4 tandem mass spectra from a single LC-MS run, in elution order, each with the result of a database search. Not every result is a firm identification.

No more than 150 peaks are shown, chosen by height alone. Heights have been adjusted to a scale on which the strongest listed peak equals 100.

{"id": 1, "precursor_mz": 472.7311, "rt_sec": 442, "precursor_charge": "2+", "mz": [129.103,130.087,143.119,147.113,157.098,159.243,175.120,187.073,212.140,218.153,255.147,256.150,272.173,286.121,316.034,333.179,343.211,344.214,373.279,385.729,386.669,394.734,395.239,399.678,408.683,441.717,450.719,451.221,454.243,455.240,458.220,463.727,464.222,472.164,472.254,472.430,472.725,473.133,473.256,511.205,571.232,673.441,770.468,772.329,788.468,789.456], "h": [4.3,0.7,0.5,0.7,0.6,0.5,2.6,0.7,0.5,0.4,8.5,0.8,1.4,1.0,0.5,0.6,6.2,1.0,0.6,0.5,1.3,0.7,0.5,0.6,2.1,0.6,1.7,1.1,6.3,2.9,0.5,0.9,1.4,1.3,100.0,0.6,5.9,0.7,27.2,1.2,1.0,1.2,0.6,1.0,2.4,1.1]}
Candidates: unidentified

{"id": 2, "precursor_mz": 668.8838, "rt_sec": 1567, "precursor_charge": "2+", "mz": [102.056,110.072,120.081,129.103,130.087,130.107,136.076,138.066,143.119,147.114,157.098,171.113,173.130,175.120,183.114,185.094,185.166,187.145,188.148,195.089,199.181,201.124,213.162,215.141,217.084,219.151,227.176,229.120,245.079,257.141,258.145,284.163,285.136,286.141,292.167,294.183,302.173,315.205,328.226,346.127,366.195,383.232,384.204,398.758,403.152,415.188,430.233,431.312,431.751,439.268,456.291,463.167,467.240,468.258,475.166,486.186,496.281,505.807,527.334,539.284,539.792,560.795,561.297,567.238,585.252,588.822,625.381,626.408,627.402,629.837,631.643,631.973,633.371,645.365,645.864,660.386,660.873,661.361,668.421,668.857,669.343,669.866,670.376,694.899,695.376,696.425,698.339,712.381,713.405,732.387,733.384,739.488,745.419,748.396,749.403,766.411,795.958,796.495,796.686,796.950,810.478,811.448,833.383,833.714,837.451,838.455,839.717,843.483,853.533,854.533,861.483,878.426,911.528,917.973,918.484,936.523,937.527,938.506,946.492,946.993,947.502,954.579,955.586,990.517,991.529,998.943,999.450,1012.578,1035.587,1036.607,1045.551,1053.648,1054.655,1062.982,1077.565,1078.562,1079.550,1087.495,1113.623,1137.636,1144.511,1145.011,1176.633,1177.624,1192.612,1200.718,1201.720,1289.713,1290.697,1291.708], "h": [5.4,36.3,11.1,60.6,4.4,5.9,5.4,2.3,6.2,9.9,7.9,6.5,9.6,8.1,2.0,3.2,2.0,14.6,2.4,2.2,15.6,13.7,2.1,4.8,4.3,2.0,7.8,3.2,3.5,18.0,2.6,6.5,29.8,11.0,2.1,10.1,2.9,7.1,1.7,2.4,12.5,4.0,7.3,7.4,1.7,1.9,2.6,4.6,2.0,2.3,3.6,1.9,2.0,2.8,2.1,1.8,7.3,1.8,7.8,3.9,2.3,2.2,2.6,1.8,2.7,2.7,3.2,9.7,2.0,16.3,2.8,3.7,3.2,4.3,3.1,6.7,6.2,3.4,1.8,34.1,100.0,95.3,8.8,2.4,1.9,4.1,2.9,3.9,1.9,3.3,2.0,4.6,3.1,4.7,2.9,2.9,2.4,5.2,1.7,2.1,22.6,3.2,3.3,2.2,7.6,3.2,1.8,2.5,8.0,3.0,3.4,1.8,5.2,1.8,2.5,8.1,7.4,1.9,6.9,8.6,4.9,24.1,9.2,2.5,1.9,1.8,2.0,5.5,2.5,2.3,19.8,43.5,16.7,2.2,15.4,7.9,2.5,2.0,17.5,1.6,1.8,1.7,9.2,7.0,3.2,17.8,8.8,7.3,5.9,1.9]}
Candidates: {"SLTVVATNQLYK": 0.90}
Mods: none; Calculated mass: 1335.7398 Da; Share of listed intensity explained: 14%; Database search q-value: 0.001; Stretches of unproven order: S1-L2, T7-Y11
Fragment assignments: {"129.103": "y1-H2O", "130.087": "y1-NH3", "130.107": "y1-H2O 13C", "136.076": "immonium Y", "147.114": "y1", "173.130": "a2", "183.114": "b2-H2O", "201.124": "b2", "284.163": "b3-H2O", "292.167": "y2-H2O", "302.173": "b3", "383.232": "b4-H2O", "748.396": "y6-H2O", "749.403": "y6-H2O 13C", "766.411": "y6", "837.451": "y7", "838.455": "y7 13C", "936.523": "y8", "937.527": "y8 13C", "1035.587": "y9"}
Probably co-isolated: IGDETTVIVSEIDSDKRK/3 at m/z 669.02, with b2 171.113, b3 286.141, b4 415.188, y3 431.312, y5 633.371, y7 861.483, y9 1077.565, y10 1176.633, y11 1289.713

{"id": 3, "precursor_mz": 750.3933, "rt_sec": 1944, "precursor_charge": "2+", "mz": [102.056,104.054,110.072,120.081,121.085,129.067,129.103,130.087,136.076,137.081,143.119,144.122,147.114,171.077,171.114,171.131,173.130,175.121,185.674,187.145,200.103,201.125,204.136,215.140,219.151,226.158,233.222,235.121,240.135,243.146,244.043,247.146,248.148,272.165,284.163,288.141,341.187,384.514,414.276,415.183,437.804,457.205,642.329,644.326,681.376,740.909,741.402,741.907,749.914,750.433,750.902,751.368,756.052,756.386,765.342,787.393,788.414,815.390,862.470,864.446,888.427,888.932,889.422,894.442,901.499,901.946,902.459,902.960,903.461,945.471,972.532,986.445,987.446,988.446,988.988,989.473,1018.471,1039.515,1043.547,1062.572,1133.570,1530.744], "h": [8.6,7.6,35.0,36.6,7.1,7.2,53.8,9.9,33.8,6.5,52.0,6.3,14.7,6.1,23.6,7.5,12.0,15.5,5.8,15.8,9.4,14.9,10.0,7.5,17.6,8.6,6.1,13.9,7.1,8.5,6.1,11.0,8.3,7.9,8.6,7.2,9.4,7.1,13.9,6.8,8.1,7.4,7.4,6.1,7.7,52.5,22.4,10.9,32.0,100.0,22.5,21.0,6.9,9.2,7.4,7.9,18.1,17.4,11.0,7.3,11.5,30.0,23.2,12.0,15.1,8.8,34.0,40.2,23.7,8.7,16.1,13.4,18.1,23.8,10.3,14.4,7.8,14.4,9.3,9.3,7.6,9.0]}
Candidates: {"AAGAADAALAEADAALK": 0.80}
Fragment assignments: {"102.056": "immonium E", "129.103": "y1-H2O", "130.087": "y1-NH3", "147.114": "y1", "200.103": "b3", "457.205": "b6", "642.329": "y14-NH3^2", "788.414": "y8", "901.499": "y9", "972.532": "y10"}

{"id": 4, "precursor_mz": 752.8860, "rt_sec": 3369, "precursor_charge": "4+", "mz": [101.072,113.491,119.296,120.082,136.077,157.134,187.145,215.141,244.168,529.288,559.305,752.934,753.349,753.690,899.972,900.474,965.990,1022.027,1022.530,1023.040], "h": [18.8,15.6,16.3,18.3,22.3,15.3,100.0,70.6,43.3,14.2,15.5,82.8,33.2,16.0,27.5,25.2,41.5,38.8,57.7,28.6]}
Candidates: {"ITFEDVAGVDEAKEELTEVVQFLSDPK": 0.60}
Fragment assignments: {"101.072": "immonium Q", "120.082": "immonium F", "187.145": "a2", "215.141": "b2", "244.168": "y2", "559.305": "y5"}

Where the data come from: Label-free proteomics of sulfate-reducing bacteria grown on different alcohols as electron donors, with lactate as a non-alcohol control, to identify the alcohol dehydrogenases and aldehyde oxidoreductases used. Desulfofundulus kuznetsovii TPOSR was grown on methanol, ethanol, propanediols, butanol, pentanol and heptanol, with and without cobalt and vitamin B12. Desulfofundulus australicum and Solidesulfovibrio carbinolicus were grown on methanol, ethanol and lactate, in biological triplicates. enzyme=trypsin. The spectra come from Orbitrap Exploris 480, and fragmentation was by HCD.